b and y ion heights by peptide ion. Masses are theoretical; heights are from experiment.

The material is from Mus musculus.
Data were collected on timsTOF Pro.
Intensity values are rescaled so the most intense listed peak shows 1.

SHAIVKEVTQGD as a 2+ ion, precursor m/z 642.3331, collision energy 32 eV
m/z=296.135 | relInt=0.82 | label=b_3
m/z=319.125 | relInt=0.23 | label=y_3
m/z=409.219 | relInt=1.00 | label=b_4
m/z=420.173 | relInt=0.66 | label=y_4
m/z=508.288 | relInt=0.21 | label=b_5
m/z=519.241 | relInt=0.32 | label=y_5
m/z=636.383 | relInt=0.49 | label=b_6
m/z=648.284 | relInt=0.31 | label=y_6
m/z=765.425 | relInt=0.54 | label=b_7
m/z=776.378 | relInt=0.36 | label=y_7
m/z=864.494 | relInt=0.60 | label=b_8
m/z=875.447 | relInt=0.64 | label=y_8
m/z=965.541 | relInt=0.77 | label=b_9
m/z=988.531 | relInt=0.53 | label=y_9
m/z=1059.568 | relInt=0.77 | label=y_10
m/z=1093.600 | relInt=0.18 | label=b_10

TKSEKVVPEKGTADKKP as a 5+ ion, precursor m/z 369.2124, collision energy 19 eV
m/z=330.190 | relInt=0.42 | label=y_6^2
m/z=358.701 | relInt=0.29 | label=y_7^2
m/z=372.261 | relInt=0.41 | label=y_3
m/z=386.732 | relInt=1.00 | label=b_7^2
m/z=422.748 | relInt=0.83 | label=y_8^2
m/z=435.258 | relInt=0.56 | label=b_8^2
m/z=446.225 | relInt=0.49 | label=b_4
m/z=487.269 | relInt=0.74 | label=y_9^2
m/z=487.287 | relInt=0.83 | label=y_4
m/z=535.796 | relInt=0.73 | label=y_10^2
m/z=558.325 | relInt=0.60 | label=y_5
m/z=574.320 | relInt=0.55 | label=b_5
m/z=585.330 | relInt=0.50 | label=y_11^2
m/z=673.388 | relInt=0.20 | label=b_6
m/z=716.394 | relInt=0.28 | label=y_7
m/z=772.456 | relInt=0.74 | label=b_7
m/z=973.531 | relInt=0.10 | label=y_9

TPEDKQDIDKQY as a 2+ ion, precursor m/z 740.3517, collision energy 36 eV
m/z=310.140 | relInt=0.97 | label=y_2
m/z=328.150 | relInt=0.39 | label=b_3
m/z=443.177 | relInt=0.44 | label=b_4
m/z=571.272 | relInt=1.00 | label=b_5
m/z=666.346 | relInt=0.64 | label=y_5
m/z=699.331 | relInt=0.31 | label=b_6
m/z=781.373 | relInt=0.75 | label=y_6
m/z=814.358 | relInt=0.26 | label=b_7
m/z=909.431 | relInt=0.25 | label=y_7
m/z=927.442 | relInt=0.65 | label=b_8

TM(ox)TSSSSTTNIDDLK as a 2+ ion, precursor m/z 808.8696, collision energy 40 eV
m/z=350.138 | relInt=0.59 | label=b_3
m/z=375.224 | relInt=0.71 | label=y_3
m/z=437.170 | relInt=0.63 | label=b_4
m/z=490.251 | relInt=0.53 | label=y_4
m/z=524.202 | relInt=0.38 | label=b_5
m/z=603.335 | relInt=0.30 | label=y_5
m/z=611.234 | relInt=0.59 | label=b_6
m/z=698.266 | relInt=0.09 | label=b_7
m/z=717.378 | relInt=1.00 | label=y_6
m/z=818.425 | relInt=0.49 | label=y_7
m/z=919.473 | relInt=0.53 | label=y_8
m/z=1006.505 | relInt=0.41 | label=y_9
m/z=1014.404 | relInt=0.25 | label=b_10
m/z=1093.537 | relInt=0.61 | label=y_10

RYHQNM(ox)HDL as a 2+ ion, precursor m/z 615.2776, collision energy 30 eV
m/z=320.172 | relInt=0.65 | label=b_2
m/z=384.188 | relInt=0.61 | label=y_3
m/z=457.231 | relInt=0.99 | label=b_3
m/z=531.223 | relInt=0.90 | label=y_4
m/z=585.289 | relInt=0.95 | label=b_4
m/z=645.266 | relInt=0.76 | label=y_5
m/z=699.332 | relInt=0.97 | label=b_5
m/z=846.368 | relInt=0.66 | label=b_6
m/z=910.384 | relInt=1.00 | label=y_7
m/z=983.426 | relInt=0.63 | label=b_7

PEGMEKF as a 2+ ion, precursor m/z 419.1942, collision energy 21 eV
m/z=415.165 | relInt=0.58 | label=b_4
m/z=423.224 | relInt=0.32 | label=y_3
m/z=544.207 | relInt=0.63 | label=b_5
m/z=554.264 | relInt=0.19 | label=y_4
m/z=611.286 | relInt=1.00 | label=y_5
m/z=672.302 | relInt=0.50 | label=b_6
m/z=740.328 | relInt=0.80 | label=y_6

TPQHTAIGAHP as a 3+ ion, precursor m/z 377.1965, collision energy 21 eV
m/z=318.659 | relInt=0.42 | label=b_6^2
m/z=324.167 | relInt=0.46 | label=y_3
m/z=381.188 | relInt=1.00 | label=y_4
m/z=402.212 | relInt=0.48 | label=y_8^2
m/z=464.225 | relInt=0.42 | label=b_4
m/z=466.241 | relInt=0.42 | label=y_9^2
m/z=494.272 | relInt=0.91 | label=y_5
m/z=514.767 | relInt=0.94 | label=y_10^2
m/z=565.309 | relInt=0.56 | label=y_6
m/z=636.310 | relInt=0.26 | label=b_6
m/z=666.357 | relInt=0.63 | label=y_7
m/z=803.416 | relInt=0.76 | label=y_8
m/z=877.453 | relInt=0.26 | label=b_9
m/z=931.474 | relInt=0.19 | label=y_9

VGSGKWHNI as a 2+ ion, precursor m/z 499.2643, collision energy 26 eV
m/z=383.204 | relInt=0.63 | label=y_3
m/z=429.246 | relInt=0.54 | label=b_5
m/z=569.283 | relInt=0.74 | label=y_4
m/z=615.325 | relInt=0.57 | label=b_6
m/z=697.378 | relInt=0.72 | label=y_5
m/z=752.384 | relInt=0.90 | label=b_7
m/z=754.399 | relInt=0.48 | label=y_6
m/z=841.432 | relInt=0.51 | label=y_7
m/z=866.427 | relInt=0.23 | label=b_8
m/z=898.453 | relInt=1.00 | label=y_8

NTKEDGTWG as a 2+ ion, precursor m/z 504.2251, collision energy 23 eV
m/z=363.166 | relInt=0.64 | label=y_3
m/z=420.188 | relInt=0.41 | label=y_4
m/z=473.235 | relInt=0.50 | label=b_4
m/z=588.262 | relInt=0.34 | label=b_5
m/z=645.284 | relInt=0.22 | label=b_6
m/z=746.332 | relInt=1.00 | label=b_7
m/z=792.352 | relInt=0.15 | label=y_7
m/z=893.400 | relInt=0.08 | label=y_8
m/z=932.411 | relInt=0.28 | label=b_8